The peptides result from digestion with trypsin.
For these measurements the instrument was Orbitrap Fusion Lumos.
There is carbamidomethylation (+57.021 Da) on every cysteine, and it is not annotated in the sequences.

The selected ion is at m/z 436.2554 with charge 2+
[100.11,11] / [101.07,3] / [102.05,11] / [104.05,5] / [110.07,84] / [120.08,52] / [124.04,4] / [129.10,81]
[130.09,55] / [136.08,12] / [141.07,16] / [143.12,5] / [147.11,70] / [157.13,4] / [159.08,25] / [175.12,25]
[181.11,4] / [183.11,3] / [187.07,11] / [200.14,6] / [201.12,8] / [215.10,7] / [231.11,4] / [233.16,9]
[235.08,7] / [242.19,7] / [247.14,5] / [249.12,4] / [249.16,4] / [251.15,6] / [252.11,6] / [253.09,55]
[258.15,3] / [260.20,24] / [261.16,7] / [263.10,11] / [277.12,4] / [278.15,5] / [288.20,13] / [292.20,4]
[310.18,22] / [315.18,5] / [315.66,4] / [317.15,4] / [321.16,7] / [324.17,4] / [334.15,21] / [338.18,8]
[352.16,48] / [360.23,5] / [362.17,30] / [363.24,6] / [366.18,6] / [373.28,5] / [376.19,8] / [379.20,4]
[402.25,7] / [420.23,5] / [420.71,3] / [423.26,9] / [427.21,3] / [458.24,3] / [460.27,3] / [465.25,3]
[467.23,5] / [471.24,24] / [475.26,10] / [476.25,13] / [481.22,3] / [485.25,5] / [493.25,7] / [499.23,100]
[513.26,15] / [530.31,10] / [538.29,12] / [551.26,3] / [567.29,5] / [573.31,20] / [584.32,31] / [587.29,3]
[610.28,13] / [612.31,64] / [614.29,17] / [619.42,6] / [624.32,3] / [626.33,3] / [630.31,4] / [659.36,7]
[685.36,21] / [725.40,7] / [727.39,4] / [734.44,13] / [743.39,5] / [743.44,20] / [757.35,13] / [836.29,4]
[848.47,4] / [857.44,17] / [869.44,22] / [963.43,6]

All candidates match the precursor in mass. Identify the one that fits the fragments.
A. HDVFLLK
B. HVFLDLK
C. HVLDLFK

A, that is, HDVFLLK.

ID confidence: 0.99
Identified fragments:
imm(H)	110.07
imm(F)	120.08
y1-18	129.10
y1-17	130.09
y1	147.11
int. DV	215.10
int. FL-28	233.16
b2-18	235.08
y2-18	242.19
int. VF	247.14
b2	253.09
y2	260.20
int. FL	261.16
a3	324.17
b3-18	334.15
b3	352.16
int. VFL	360.23
int. DVF	362.17
y3	373.28
a4	471.24
int. DVFL	475.26
b4-18	481.22
b4	499.23
a5	584.32
b5	612.31
y5	619.42
b6	725.40
y6	734.44
Looks chimeric with: NHLQHLNIAKPPTMK, 4+, precursor 436.24. Ions: b2 252.11, y2 278.15, y3 379.20, y4 476.25, y5 573.31, b5 630.31, b6 743.39, b7 857.44